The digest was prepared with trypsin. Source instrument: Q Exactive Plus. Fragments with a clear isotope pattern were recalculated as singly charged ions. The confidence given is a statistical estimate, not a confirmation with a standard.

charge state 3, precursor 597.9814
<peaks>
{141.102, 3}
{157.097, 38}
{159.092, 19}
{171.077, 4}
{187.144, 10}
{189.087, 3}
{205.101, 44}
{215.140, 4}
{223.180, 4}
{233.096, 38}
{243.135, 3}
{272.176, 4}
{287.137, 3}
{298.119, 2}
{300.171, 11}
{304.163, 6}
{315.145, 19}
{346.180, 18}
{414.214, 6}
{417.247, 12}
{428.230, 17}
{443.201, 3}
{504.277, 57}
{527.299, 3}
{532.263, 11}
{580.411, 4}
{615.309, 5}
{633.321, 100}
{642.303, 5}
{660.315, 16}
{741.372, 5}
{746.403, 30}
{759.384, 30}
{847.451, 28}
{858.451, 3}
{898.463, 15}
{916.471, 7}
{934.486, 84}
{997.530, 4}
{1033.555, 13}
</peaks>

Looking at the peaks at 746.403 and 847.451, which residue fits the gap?
The gap is 101.048, which matches threonine (T), residue mass 101.048.

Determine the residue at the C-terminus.
Glutamate [E].

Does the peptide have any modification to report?
None to report.

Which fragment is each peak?
159.092 → imm W
171.077 → internal ST-H2O
187.144 → internal TL-CO
189.087 → internal ST
205.101 → a2
215.140 → internal TL
233.096 → b2
243.135 → internal LE
272.176 → internal LW-CO
287.137 → y2-NH3
300.171 → internal LW
304.163 → y2
315.145 → internal WQ
346.180 → b3
414.214 → internal WQV
417.247 → y3
428.230 → internal LWQ
504.277 → y4
527.299 → internal LWQV
532.263 → b4
615.309 → y5-H2O
633.321 → y5
642.303 → b5-H2O
660.315 → b5
741.372 → b6-H2O
746.403 → y6
759.384 → b6
847.451 → y7
858.451 → b7
916.471 → y8-H2O
934.486 → y8
1033.555 → y9

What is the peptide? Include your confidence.
TMLWQVVSTLESIRE [0.99]

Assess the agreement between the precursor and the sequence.
The error is -0.7 ppm, given a calculated m/z of 597.9818.

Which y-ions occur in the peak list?
y2, y3, y4, y5, y6, y7, y8 and y9.

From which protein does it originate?
UPF0147 protein NVIE_006610 (NVIE_006610, A0A060HMR4), residues 85 to 99.